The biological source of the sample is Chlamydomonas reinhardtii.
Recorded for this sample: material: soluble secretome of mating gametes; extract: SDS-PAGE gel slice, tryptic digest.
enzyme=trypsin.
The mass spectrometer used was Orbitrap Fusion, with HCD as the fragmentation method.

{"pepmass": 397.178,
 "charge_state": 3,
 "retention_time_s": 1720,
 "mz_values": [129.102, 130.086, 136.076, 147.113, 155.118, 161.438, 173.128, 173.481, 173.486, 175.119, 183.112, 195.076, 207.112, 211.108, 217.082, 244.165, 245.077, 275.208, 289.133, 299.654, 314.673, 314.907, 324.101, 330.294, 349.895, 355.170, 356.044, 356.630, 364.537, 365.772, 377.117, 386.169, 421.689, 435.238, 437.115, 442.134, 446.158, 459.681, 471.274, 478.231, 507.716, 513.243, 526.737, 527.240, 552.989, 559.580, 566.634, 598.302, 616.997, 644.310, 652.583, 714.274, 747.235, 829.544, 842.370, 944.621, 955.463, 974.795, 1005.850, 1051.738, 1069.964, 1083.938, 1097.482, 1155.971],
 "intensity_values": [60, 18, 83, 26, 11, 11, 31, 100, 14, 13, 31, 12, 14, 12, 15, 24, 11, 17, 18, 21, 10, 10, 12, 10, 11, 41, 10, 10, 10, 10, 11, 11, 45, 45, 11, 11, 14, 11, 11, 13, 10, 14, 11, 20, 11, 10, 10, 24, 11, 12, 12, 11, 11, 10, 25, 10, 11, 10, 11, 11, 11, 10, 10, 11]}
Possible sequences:
1) M[+15.9949]SLDEYC[+57.0215]KK (0.99)
PTMs: oxidation on M1 and carbamidomethylation on C7 | Calculated monoisotopic mass: 1188.5155 Da | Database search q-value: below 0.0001 | Species: Chlamydomonas reinhardtii | Stretches of unproven order: M1-S2, D4-E5
Fragment assignments: y1-H2O+ (129.102); y1-NH3+ (130.086); imm Y (136.076); y1+ (147.113); y2+ (275.208); y4++ (299.654); y5-H2O++ (355.170); y6++ (421.689); y3+ (435.238); y7++ (478.231); y4+ (598.302); y6+ (842.370); y7+ (955.463)